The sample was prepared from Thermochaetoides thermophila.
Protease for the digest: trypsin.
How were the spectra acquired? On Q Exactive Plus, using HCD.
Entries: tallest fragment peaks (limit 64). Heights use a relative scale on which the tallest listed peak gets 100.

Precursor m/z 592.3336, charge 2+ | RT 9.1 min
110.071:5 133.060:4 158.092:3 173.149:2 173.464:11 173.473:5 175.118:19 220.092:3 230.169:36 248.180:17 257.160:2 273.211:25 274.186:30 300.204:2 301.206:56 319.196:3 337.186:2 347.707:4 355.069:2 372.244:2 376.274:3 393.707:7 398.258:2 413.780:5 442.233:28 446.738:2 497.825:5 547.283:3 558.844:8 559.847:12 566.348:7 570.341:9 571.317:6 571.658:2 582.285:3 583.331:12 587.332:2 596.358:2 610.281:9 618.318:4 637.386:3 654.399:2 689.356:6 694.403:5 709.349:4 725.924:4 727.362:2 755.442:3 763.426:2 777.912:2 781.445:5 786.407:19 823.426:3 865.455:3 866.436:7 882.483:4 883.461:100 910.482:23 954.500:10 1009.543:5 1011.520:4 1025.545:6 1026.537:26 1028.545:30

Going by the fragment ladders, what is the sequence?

For precursor m/z 592.3336 and charge 2+: neutral mass 1182.653 Da.

The y ions, taken from the C-terminus, build up from water plus a proton (19.018):
y1 175.118: +156.100 = R
y2 274.186: +99.068 = V
y? 547.283: +273.097 = a gap (could be C(+57.02) + L/I, or S + W, in either order)
y? 618.318: +71.035 = A
y? 689.356: +71.038 = A
y? 786.407: +97.051 = P
y? 883.461: +97.054 = P
Remaining mass between the last y ion and MH+: 300.20 = A with the terminal +229.16

b ladder from the N-terminus, baseline proton = 1.007:
b1 301.206: +300.199 = A with the terminal +229.16
b2 398.258: +97.052 = P
b4 566.348: +168.090 = a gap (could be A + P, in either order)
b5 637.386: +71.038 = A
b6 694.403: +57.017 = G
b7 781.445: +87.042 = S
b8 910.482: +129.037 = E
b9 1009.543: +99.061 = V
Taking water and the last b ion from MH+ leaves 156.11 = R

This spectrum was matched to (+229.16)-APPAAGSEVR, which has a computed mass of 1182.656 Da.

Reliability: confident
Assigned peaks: 175.12 y1 +R; 274.19 y2 +V; 547.28 y5 +GSE; 618.32 y6 +A; 689.36 y7 +A; 786.41 y8 +P; 393.71 y8^2; 883.46 y9 +P; 442.23 y9^2; 301.21 b1 +(+229.16)-A; 398.26 b2 +P; 566.35 b4 +PA; 637.39 b5 +A; 694.40 b6 +G; 781.45 b7 +S; 910.48 b8 +E; 1009.54 b9 +V; 158.09 y1-NH3; 257.16 y2-NH3; 865.46 y9-H2O; 866.44 y9-NH3; 763.43 b7-H2O; 273.21 a1; 882.48 a8; 583.33 prec-H2O^2; 337.19 int. PPAA; 230.17 tag ion